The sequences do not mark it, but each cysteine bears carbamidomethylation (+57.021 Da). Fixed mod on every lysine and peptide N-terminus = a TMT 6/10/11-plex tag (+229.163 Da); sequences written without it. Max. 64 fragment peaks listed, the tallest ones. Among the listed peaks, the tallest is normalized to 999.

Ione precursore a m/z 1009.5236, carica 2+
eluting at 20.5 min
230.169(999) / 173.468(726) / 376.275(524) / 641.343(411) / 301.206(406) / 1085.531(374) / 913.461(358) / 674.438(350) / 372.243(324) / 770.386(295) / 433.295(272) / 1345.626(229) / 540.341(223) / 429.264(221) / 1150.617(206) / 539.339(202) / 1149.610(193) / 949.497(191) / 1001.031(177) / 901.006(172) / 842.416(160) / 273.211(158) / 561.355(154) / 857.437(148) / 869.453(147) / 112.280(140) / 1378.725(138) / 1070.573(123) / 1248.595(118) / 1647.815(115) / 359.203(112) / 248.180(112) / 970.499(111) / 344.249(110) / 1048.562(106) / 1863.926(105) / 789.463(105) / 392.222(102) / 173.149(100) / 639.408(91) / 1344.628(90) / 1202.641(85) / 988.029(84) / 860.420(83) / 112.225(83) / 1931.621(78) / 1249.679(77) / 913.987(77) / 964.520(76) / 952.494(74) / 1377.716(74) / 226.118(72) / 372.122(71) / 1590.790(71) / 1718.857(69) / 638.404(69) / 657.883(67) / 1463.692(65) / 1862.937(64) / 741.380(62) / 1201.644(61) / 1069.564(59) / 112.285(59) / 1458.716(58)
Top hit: AAGPDEVTVCDLQGK
Confidence in the match: 0.90
Lower-ranked matches: none found
Mods: only the fixed ones
Theoretical neutral mass: 2017.0556 Da
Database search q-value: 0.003
Order not shown by the fragments: P4-D5
Annotation: 230.17: cleaved tag, 376.28: y1, 641.34: b5, 301.21: b1, 674.44: y4, 372.24: b2, 770.39: b6, 433.30: y2, 429.26: b3, 1150.62: y8 isotope, 1149.61: y8, 949.50: y6, 273.21: a1, 561.36: y3, 869.45: b7, 970.50: b8, 344.25: a2, 1048.56: y7, 789.46: y5, 1344.63: b11, 952.49: b8-H2O, 1377.72: y10, 226.12: internal-AGP, 1069.56: b9

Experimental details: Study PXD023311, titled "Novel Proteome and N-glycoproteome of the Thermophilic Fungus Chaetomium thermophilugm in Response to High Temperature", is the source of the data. Sample origin: Thermochaetoides thermophila. Recorded for this sample: strain: CGMCC 3.17990; material: mycelium; medium: CCM medium; time: 3 days growth; temperature: 30, 50 and 55 °C mixed in one TMT set; fraction: 8. Protein cleavage by trypsin. Recorded with HCD fragmentation (instrument: Q Exactive Plus).